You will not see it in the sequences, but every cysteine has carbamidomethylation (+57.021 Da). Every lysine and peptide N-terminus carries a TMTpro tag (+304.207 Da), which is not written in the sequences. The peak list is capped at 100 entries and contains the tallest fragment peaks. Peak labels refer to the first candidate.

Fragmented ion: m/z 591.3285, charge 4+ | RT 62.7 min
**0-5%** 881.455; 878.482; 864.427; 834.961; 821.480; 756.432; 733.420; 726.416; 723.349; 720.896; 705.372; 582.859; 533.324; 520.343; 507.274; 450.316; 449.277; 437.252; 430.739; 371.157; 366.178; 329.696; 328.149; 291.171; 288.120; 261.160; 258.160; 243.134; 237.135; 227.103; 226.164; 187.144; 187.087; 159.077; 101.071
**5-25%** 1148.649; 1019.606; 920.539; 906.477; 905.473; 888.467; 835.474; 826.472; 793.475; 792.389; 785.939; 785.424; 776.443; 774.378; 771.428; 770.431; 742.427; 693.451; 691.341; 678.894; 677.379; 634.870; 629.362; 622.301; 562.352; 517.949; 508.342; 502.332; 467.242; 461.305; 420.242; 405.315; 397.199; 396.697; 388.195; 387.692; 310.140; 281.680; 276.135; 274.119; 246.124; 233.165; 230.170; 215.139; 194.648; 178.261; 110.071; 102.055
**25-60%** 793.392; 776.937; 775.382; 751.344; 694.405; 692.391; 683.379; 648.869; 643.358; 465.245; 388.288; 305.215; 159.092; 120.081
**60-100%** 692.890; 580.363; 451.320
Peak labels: 451.320 [y1+] | 226.164 [y1++] | 580.363 [y2+] | 694.405 [y3+] | 793.475 [y4+] | 420.242 [b1+] | 507.274 [b2+] | 622.301 [b3+] | 751.344 [b4+] | 864.427 [b5+] | 648.869 [b6++] | 692.391 [b7++] | 785.424 [b8++] | 834.961 [b9++] | 562.352 [y2-H2O+] | 281.680 [y2-H2O++] | 677.379 [y3-NH3+] | 776.443 [y4-NH3+] | 683.379 [b7-H2O++] | 723.349 [a4+] | 215.139 [internal EL-CO] | 243.134 [internal EL] | 246.124 [internal SW-CO] | 274.119 [internal SW] | 502.332 [internal KS-H2O] | 520.343 [internal KS] | 102.055 [imm(E)] | 159.092 [imm(W)] | 305.215 [whole tag] | 692.890 [b7++ iso1]
Suggested sequence: DSDELKSWVNEK - fairly high, 90%
Molecular formula: C86[13C]21H171N19[15N]6O33
Theoretical neutral mass: 2361.2998 Da
Error: -6.3 ppm
Protein: Spectrin alpha chain, non-erythrocytic 1 (Sptan1, P16546)
Position in protein: 581-592
Order not fixed by the main ion series: none

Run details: The sample material stems from Mus musculus. Experimental condition: material: heart. Proteins were proteolysed with trypsin. Data were collected with HCD fragmentation on Orbitrap Fusion Lumos.